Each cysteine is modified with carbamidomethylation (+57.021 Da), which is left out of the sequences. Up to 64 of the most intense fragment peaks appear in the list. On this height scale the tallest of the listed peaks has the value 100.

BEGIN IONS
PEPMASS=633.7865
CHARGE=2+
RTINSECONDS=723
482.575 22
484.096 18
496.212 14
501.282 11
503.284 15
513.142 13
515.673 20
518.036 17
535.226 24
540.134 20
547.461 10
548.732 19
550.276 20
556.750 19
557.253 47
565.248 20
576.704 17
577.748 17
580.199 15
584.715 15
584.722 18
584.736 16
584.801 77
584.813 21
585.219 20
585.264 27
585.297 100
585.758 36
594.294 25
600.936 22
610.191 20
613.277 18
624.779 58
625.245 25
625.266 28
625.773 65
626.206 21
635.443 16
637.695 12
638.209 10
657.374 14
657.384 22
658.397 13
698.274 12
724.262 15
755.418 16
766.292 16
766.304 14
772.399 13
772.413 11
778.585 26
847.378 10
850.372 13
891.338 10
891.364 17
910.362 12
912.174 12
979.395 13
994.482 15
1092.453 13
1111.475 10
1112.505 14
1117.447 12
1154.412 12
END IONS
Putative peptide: PGPY(ph)DRPGTAR (moderate)
Observed mass: 1265.558 Da
Peak assignments: y5 (501.282), internal GPY(ph)D (513.142), y9^2 (556.750), precursor-98^2 (584.801), y10^2 (585.264), b5 (610.191), precursor-18^2 (624.779), precursor-17^2 (625.266), y6 (657.374), b6 (766.292), y7 (772.399), b10 (1092.453), y9 (1112.505)

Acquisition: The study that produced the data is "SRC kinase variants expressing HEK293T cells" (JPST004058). Sample from Homo sapiens. Sample conditions: strain: HEK293T; material: cell lysate; extract: TiO2 phosphopeptide enrichment. Enzyme used for proteolysis: trypsin.